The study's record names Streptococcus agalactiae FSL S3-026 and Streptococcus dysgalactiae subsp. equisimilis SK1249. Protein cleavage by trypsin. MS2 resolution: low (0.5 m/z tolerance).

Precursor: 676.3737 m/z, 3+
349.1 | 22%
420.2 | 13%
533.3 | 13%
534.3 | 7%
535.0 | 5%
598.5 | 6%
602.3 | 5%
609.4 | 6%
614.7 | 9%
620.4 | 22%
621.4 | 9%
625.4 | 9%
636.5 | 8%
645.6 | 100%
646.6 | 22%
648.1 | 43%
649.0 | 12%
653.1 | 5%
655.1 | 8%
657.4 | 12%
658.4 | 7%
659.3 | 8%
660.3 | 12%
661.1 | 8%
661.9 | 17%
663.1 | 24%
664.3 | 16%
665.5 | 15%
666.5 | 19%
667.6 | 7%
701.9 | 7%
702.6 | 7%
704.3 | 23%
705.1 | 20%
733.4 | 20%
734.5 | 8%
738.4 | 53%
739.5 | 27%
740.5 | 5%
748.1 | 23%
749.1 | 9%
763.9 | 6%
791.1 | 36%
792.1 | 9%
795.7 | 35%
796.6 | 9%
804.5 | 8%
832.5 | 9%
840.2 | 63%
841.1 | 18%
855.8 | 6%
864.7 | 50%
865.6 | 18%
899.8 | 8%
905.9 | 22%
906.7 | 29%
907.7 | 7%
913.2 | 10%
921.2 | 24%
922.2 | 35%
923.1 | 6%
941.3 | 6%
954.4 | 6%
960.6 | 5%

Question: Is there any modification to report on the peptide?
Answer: No, nothing to report.

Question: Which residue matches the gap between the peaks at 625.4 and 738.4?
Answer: Subtraction gives 113.0, which matches the residue mass of leucine or isoleucine (L/I) (113.1).

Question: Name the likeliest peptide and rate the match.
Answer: ALDPDLISEIQVISLADSK (very strong, 99%)

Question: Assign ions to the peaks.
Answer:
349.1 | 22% y3
420.2 | 13% y4
533.3 | 13% y5
534.3 | 7% none
535.0 | 5% none
598.5 | 6% b11²⁺
602.3 | 5% none
609.4 | 6% none
614.7 | 9% none
620.4 | 22% y6
621.4 | 9% y6 M+1
625.4 | 9% b6
636.5 | 8% none
645.6 | 100% y12²⁺
646.6 | 22% none
648.1 | 43% b12²⁺
649.0 | 12% none
653.1 | 5% none
655.1 | 8% none
657.4 | 12% none
658.4 | 7% none
659.3 | 8% none
660.3 | 12% none
661.1 | 8% none
661.9 | 17% none
663.1 | 24% none
664.3 | 16% none
665.5 | 15% none
666.5 | 19% none
667.6 | 7% none
701.9 | 7% y13²⁺
702.6 | 7% none
704.3 | 23% b13²⁺
705.1 | 20% none
733.4 | 20% y7
734.5 | 8% y7 M+1
738.4 | 53% b7
739.5 | 27% b7 M+1
740.5 | 5% none
748.1 | 23% b14²⁺
749.1 | 9% none
763.9 | 6% none
791.1 | 36% none
792.1 | 9% none
795.7 | 35% b15-H2O²⁺
796.6 | 9% none
804.5 | 8% b15²⁺
832.5 | 9% y8
840.2 | 63% b16²⁺
841.1 | 18% none
855.8 | 6% none
864.7 | 50% y16²⁺
865.6 | 18% none
899.8 | 8% none
905.9 | 22% none
906.7 | 29% none
907.7 | 7% none
913.2 | 10% none
921.2 | 24% none
922.2 | 35% y17²⁺
923.1 | 6% none
941.3 | 6% none
954.4 | 6% b9
960.6 | 5% y9

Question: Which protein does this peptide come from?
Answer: Cell division protein DivIB (divIB, X5K3B2, Streptococcus agalactiae), residues 247 to 265.

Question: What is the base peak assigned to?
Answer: Ion: y12²⁺. m/z: 645.6. Corresponds to the last 12 residues (SEIQVISLADSK), charge 2+.

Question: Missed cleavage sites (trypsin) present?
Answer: It has none.

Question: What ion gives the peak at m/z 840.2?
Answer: m/z 840.2: b16²⁺, the first 16 residues (ALDPDLISEIQVISLA), charge 2+.